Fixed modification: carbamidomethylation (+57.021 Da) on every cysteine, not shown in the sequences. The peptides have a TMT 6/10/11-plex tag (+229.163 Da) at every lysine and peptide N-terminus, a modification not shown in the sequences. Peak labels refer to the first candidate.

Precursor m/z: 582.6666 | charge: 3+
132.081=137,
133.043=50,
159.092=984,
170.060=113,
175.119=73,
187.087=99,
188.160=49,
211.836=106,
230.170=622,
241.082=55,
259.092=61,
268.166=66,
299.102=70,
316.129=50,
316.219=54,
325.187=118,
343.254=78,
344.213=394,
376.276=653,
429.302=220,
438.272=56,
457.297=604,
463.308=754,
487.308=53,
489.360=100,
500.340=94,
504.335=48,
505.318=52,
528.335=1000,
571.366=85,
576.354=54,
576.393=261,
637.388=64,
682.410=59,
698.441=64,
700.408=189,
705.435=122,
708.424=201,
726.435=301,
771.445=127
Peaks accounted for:
b3: 528.34
W immonium: 159.09
y2: 463.31
y1: 376.28
whole tag: 230.17
b2: 457.30
b1: 344.21
b5: 726.44
y3: 576.39
a2: 429.30
b5-H2O: 708.42
y4: 705.44
a3: 500.34
a5: 698.44
EE internal: 259.09
EE-H2O internal: 241.08
a1: 316.22
WE internal: 316.13
Suggested sequence: NLAPTWEELSK
Confidence: 0.99
Other candidates: none
Modified residues: only the fixed ones
Bonds covered: 8 of 10
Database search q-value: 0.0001
Taxon: Mus musculus
Likely also present: LVEEAIQCAEK [z=3] - y2 505.32, b3 571.37, y3 576.35, b4 700.41, b5 771.45

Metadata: Origin (species): Mus musculus. Conditions of this sample: material: liver. Protease used: trypsin. What were the spectra measured on? Q Exactive HF.